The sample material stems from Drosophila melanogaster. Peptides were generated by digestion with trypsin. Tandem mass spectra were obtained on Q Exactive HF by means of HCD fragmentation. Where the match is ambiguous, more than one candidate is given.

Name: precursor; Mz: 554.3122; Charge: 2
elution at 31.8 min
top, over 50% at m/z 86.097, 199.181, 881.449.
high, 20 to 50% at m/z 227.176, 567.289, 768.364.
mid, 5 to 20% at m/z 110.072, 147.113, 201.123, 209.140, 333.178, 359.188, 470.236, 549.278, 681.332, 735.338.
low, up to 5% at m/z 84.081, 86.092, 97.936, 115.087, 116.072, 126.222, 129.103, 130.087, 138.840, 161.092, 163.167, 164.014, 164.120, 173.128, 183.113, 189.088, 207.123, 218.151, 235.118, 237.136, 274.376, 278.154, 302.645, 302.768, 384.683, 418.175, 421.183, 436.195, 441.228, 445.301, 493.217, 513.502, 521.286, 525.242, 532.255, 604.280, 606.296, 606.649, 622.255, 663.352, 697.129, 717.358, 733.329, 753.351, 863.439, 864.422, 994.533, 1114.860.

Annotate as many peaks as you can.
  147.113 y1
  333.178 y3
  470.236 y4
  567.289 y5
  681.332 y6
  768.364 y7
  384.683 y7++
  881.449 y8
  441.228 y8++
  994.533 y9
  227.176 b2
  129.103 y1-H2O
  130.087 y1-NH3
  549.278 y5-H2O
  863.439 y8-H2O
  864.422 y8-NH3
  199.181 a2
  173.128 int IS-CO
  183.113 int IS-H2O
  201.123 int IS
  207.123 int PH-CO
  235.118 int PH
  421.183 int PHGE
  436.195 int SNPH
  84.081 immonium K-NH3
  86.097 immonium L/I
  110.072 immonium H

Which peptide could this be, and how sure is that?
LIISNPHGEK
P(correct): 0.99

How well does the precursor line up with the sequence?
Using the theoretical m/z of 554.3115, one obtains an error of +1.3 ppm.

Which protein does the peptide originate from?
Protein Obscurin (Obsc, A8DYP0), residues 2294 to 2303.

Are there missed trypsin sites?
No site was missed.